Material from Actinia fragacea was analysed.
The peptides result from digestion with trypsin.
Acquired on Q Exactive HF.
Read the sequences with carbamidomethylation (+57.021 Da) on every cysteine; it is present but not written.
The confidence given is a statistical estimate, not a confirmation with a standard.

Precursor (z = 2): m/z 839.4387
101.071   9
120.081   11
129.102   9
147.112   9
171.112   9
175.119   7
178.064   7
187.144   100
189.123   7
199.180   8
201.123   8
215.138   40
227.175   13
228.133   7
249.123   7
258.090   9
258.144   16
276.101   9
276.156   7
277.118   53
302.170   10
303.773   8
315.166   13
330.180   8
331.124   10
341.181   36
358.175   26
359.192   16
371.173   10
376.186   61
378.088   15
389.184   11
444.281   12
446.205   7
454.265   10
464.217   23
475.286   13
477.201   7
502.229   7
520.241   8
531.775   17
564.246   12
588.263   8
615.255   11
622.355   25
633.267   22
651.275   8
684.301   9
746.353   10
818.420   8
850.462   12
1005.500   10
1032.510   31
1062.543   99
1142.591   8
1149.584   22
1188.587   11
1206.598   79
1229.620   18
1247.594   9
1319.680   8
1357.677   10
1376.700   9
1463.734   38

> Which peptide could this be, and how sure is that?
TISGLGSPDEVFQTVK, 0.99

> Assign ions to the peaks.
- 101.071: imm. Q
- 120.081: imm. F
- 129.102: y1-H2O
- 147.112: y1
- 171.112: internal GL
- 187.144: a2
- 201.123: internal IS
- 215.138: b2
- 228.133: internal GLG
- 258.144: internal ISG
- 302.170: b3
- 315.166: internal SGLG
- 341.181: b4-H2O
- 358.175: internal EVF-H2O
- 359.192: b4
- 376.186: internal EVF
- 454.265: b5-H2O
- 475.286: y4
- 531.775: y9(2+)
- 588.263: internal PDEVF
- 622.355: y5
- 850.462: y7
- 1062.543: y9
- 1149.584: y10
- 1188.587: y11-H2O
- 1206.598: y11
- 1319.680: y12
- 1376.700: y13
- 1463.734: y14

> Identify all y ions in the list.
y1, y4, y5, y7, y9, y10, y11, y12, y13 and y14.

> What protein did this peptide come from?
UMP-CMP kinase (LOC116299753, A0A6P8I6Z7, Actinia tenebrosa), residues 190 to 205.

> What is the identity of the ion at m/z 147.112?
The ion y1 gives the peak at m/z 147.112; it corresponds to the last residue (K), charge 1+.